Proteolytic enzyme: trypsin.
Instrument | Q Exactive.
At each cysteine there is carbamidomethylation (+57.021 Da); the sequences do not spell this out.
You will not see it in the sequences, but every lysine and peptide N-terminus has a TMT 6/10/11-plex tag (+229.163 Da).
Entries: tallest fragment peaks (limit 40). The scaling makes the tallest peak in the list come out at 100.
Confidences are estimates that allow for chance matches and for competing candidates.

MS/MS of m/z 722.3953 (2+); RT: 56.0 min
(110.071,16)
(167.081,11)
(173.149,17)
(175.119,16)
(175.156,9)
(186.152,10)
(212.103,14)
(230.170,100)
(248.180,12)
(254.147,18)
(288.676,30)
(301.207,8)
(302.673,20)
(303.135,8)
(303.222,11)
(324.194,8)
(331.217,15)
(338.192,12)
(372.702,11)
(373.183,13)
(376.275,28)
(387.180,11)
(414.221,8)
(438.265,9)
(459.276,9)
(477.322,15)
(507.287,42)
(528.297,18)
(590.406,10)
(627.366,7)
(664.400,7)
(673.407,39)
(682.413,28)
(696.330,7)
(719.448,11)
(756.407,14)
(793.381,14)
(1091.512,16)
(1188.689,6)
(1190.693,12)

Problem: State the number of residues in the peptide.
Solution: Residues: 8.

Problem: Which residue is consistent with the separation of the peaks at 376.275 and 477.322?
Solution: It works out to 101.047, which fits threonine (T) (residue mass 101.048).

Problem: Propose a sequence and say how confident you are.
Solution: TQS[Phospho]VEITK
Probability: 0.99

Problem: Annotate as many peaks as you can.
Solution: 376.275 -> y1, 477.322 -> y2, 590.406 -> y3, 719.448 -> y4, 331.217 -> b1, 459.276 -> b2, 528.297 -> b3-H3PO4, 627.366 -> b4-H3PO4, 756.407 -> b5-H3PO4, 303.222 -> a1, 673.407 -> precursor-H3PO4(2+), 230.170 -> cleaved tag